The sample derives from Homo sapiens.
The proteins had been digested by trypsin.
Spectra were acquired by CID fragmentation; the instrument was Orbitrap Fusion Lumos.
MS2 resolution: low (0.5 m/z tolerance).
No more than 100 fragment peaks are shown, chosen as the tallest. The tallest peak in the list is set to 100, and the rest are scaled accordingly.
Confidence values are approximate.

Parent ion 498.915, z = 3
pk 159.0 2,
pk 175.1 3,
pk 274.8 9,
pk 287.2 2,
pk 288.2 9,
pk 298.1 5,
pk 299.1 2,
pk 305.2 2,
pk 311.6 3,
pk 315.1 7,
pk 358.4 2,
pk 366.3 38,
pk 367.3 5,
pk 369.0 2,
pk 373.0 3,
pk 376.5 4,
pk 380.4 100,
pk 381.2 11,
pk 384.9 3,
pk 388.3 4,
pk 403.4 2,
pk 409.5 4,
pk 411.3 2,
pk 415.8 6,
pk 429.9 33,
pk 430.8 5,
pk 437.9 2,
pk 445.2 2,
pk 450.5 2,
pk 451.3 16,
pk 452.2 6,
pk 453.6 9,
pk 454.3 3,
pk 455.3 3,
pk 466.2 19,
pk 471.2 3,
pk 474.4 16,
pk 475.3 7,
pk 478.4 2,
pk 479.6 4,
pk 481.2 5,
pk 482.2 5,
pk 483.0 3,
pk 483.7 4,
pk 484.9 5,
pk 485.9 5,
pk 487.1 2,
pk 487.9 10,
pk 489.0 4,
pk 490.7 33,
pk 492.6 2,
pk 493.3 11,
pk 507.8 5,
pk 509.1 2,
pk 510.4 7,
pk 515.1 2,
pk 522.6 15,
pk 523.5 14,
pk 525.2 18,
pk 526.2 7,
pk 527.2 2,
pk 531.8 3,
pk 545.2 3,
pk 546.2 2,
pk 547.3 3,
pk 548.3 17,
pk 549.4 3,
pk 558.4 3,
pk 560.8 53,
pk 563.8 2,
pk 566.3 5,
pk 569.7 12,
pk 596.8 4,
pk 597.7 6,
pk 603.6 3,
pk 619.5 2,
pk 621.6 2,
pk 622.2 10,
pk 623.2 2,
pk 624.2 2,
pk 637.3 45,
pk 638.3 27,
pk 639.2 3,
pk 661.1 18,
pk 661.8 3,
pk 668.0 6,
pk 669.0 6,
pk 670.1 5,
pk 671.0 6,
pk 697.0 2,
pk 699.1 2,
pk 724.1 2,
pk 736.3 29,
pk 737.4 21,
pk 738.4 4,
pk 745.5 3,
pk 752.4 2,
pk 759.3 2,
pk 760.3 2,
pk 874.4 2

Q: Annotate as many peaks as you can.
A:
* 175.1 = y1
* 451.3 = y3
* 637.3 = y4
* 736.3 = y5
* 525.2 = b2
* 622.2 = b3
* 759.3 = b4
* 380.4 = b4++
* 429.9 = b5++
* 522.6 = b6++
* 661.1 = b8++
* 159.0 = immonium W
* 452.2 = y3 isotope
* 526.2 = b2 isotope
* 623.2 = b3 isotope

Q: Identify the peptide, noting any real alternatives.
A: (+304.21)-AC(+45.99)PHVWFER - 0.99

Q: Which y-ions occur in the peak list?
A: y1, y3, y4 and y5.

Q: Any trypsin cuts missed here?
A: No, none.

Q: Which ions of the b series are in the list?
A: b2, b3, b4, b5, b6 and b8.